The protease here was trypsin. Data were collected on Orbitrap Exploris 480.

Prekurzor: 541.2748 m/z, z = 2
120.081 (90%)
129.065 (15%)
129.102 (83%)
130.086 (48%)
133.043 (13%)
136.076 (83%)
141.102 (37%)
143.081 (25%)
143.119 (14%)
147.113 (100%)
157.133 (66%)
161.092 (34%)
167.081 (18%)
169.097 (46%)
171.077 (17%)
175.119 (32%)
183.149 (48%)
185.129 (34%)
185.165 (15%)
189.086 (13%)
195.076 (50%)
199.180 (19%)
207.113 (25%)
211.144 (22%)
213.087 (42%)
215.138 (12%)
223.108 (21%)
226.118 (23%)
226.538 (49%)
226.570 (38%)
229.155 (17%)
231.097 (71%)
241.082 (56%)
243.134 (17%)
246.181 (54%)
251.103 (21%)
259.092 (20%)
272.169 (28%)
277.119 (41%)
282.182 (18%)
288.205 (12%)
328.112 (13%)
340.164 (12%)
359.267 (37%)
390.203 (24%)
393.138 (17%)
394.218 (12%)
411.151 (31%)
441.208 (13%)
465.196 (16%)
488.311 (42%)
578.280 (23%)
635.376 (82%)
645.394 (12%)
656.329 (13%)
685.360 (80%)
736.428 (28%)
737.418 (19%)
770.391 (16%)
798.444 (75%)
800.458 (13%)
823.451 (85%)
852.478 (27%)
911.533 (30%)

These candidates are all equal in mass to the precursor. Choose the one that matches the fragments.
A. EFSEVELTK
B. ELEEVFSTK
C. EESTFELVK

Answer: C, EESTFELVK. The b and y ion matches total 2 for A, 2 for B and 8 for C.

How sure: high, 99%
What each peak is:
immonium F 120.081
y1-H2O 129.102
y1-NH3 130.086
y1 147.113
y2-NH3 229.155
a2 231.097
b2-H2O 241.082
y2 246.181
b2 259.092
b3-H2O 328.112
y3 359.267
internal FEL 390.203
internal ESTF 465.196
y4 488.311
y5 635.376
y6 736.428
y7 823.451